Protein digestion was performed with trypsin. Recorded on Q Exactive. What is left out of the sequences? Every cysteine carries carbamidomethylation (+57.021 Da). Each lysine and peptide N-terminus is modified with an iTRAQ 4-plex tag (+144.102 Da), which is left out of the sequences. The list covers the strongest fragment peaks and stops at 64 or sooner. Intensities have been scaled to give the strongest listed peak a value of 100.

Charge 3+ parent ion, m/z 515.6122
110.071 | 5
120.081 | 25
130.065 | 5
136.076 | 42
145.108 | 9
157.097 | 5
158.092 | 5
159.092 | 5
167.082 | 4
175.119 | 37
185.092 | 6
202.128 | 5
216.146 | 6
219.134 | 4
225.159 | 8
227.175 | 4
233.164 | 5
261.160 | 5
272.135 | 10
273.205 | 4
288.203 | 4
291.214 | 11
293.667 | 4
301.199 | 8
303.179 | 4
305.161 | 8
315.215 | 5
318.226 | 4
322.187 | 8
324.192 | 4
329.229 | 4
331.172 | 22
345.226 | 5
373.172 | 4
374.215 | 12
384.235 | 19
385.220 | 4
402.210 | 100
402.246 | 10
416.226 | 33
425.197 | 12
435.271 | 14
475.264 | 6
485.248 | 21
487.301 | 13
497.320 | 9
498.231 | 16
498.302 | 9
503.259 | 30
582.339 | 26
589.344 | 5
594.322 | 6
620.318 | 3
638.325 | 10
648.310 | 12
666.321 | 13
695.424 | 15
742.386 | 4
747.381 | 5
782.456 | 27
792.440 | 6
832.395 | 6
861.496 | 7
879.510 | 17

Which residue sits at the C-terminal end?
Arginine, i.e. R.

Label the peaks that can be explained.
imm Y: 136.076
y1: 175.119
b3: 416.226
b4: 503.259
y6: 782.456
y4: 582.339
imm F: 120.081
b4-H2O: 485.248
y7: 879.510
y5: 695.424
y3: 435.271
b5: 666.321
b5-H2O: 648.310
a5: 638.325
cleaved tag: 145.108
y2: 322.187
b2: 301.199
y2-NH3: 305.161
y7-H2O: 861.496
b7-H2O: 832.395
PS internal: 185.092
a4: 475.264
y1-NH3: 158.092
LF internal: 261.160
LF-CO internal: 233.164
b1: 202.128
PS-CO internal: 157.097
a2: 273.205
PS-H2O internal: 167.082

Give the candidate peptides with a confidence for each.
* GVN[+0.9840]SYPSLFIFR	0.99

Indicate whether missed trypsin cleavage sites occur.
No, none.